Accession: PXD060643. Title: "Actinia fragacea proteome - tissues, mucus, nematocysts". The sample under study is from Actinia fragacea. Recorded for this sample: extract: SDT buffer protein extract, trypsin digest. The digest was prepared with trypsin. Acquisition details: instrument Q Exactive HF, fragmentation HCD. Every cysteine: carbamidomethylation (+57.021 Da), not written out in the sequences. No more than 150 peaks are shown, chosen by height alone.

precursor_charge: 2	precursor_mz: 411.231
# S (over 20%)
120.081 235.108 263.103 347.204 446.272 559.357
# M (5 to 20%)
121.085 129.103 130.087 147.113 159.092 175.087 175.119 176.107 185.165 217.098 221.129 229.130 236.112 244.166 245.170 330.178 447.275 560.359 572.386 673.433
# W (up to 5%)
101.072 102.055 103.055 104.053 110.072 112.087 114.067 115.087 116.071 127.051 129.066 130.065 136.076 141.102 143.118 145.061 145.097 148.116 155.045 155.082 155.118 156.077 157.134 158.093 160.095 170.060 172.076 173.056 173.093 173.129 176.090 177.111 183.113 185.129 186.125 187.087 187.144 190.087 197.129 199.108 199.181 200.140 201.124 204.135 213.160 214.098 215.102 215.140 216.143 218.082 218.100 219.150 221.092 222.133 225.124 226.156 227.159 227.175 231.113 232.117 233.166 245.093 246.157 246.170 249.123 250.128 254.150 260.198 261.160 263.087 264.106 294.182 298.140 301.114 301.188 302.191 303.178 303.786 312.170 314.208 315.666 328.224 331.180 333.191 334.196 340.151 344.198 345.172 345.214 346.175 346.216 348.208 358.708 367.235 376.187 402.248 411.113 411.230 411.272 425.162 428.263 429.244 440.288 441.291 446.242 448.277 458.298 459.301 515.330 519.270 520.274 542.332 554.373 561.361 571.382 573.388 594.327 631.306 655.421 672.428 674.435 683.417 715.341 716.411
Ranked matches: {"DFLVTAR": "99%"}
Modifications: none
Chemical formula: C37H60N10O11
Bond coverage: 5 of 6
Protein match: Large ribosomal subunit protein eL38 (LOC116298860, A0A6P8ID84)
Position in protein: 37-43
Precursor neutral mass: 820.447 Da
Fragment ions:
Imm-R-NH3 112.087
Imm-F 120.081
Imm-F isotope 121.085
int. TA-CO 145.097
int. TA-H2O 155.082
y1-NH3 158.093
int. TA 173.093
int. VT-CO 173.129
y1 175.119
int. VT-H2O 183.113
int. LV-CO 185.165
int. VT 201.124
int. LV 213.160
y2-NH3 229.130
int. FL-CO 233.166
a2 235.108
a2 isotope 236.112
b2-H2O 245.093
y2 246.157
int. FL 261.160
b2 263.103
b2 isotope 264.106
int. LVT 314.208
y3-NH3 330.178
y3-NH3 isotope 331.180
y3 347.204
y3 isotope 348.208
b3 376.187
precursor(2+) 411.230
y4-H2O 428.263
y4-NH3 429.244
y4 446.272
y4 isotope 447.275
y4 2nd isotope 448.277
y5-NH3 542.332
y5 559.357
y5 isotope 560.359
y5 2nd isotope 561.361